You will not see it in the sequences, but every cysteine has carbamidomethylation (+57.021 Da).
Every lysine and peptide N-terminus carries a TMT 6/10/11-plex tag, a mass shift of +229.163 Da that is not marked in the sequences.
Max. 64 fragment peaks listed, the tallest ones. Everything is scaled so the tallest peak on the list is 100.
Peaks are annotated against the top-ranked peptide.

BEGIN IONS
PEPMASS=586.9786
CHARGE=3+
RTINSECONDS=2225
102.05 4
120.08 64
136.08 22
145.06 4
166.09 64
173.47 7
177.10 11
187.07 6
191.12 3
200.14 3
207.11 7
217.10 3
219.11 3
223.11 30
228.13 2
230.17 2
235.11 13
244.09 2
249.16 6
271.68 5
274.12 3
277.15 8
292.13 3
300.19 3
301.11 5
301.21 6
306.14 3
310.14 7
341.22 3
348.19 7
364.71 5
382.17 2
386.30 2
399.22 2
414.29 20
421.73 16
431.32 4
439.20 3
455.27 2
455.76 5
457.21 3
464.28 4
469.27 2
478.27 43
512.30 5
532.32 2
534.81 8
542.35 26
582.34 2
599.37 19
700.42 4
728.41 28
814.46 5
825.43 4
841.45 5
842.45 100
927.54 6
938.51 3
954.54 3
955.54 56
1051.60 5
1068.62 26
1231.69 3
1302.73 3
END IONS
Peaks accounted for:
166.09: y1
223.11: y2
310.14: y3
457.21: y4
301.21: b1
414.29: b2
542.35: b3
599.37: b4
728.41: b5
842.45: b6
955.54: b7
1068.62: b8
1231.69: b9
1302.73: b10
292.13: y3-H2O
439.20: y4-H2O
582.34: b4-NH3
825.43: b6-NH3
938.51: b7-NH3
1051.60: b8-NH3
386.30: a2
700.42: a5
814.46: a6
927.54: a7
145.06: SG internal
187.07: GE internal
191.12: AF-CO internal
200.14: NI-CO internal
207.11: YA-CO internal
219.11: AF internal
228.13: NI internal
235.11: YA internal
244.09: EN internal
249.16: IY-CO internal
277.15: IY internal
301.11: GEN internal
306.14: AFS internal
341.22: NII internal
348.19: IYA internal
382.17: YAF internal
102.05: imm E
120.08: imm F
136.08: imm Y
230.17: cleaved tag
Plausible peptides:
1. AIQGENIIYAFSGF: 99%
Elemental formula: C80[13C]4H124N17[15N]O23; Mass error: -2.9 ppm; Explained intensity: 81%; Bonds covered: 13 of 13; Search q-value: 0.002; From protein: 40S ribosomal protein S21-like protein (CTHT_0074200, G0SI21); Protein positions: 45-58; Residues the ladder does not order: none

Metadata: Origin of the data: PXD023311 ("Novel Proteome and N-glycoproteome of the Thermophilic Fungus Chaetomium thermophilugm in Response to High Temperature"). Origin (species): Thermochaetoides thermophila. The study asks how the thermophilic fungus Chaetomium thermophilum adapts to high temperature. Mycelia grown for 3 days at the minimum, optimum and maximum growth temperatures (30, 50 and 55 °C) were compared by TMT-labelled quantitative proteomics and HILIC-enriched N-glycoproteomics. Experimental condition: strain: CGMCC 3.17990; material: mycelium; medium: CCM medium; time: 3 days growth; temperature: 30, 50 and 55 °C mixed in one TMT set; fraction: 12. Proteolytic enzyme: trypsin. Measured on Q Exactive Plus (HCD).